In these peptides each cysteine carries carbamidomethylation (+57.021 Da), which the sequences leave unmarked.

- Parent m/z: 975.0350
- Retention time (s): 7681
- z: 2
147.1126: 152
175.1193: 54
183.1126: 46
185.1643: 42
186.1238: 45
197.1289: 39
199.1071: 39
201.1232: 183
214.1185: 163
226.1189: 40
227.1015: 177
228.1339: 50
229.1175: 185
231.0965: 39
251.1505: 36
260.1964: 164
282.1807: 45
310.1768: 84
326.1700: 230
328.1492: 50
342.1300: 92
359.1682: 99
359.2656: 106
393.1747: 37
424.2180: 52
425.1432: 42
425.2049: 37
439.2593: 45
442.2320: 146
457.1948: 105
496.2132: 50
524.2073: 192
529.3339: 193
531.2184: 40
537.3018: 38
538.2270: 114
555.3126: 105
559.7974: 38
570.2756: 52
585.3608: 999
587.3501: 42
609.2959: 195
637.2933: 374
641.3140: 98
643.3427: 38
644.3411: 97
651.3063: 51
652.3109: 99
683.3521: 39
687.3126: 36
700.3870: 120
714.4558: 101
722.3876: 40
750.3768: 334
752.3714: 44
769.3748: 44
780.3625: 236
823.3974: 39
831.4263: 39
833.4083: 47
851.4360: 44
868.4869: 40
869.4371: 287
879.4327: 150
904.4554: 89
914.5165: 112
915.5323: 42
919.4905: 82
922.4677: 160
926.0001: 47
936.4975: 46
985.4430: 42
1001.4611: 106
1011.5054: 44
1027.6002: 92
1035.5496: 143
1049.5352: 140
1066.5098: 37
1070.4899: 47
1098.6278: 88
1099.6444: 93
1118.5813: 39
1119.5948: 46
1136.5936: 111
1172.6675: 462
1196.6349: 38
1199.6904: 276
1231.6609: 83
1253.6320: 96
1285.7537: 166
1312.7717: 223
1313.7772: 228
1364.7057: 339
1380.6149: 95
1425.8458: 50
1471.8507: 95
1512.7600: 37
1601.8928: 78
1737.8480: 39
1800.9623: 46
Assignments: none
Peptide call: unassigned
Neutral mass: 1948.055 Da

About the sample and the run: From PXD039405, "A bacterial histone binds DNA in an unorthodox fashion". The sample: organism: Bdellovibrio bacteriovorus; material: cells; extract: whole cell extract; method: Q Exactive, HCD, 120 min gradient. Digestion of the proteins employed trypsin. Fragmented using HCD.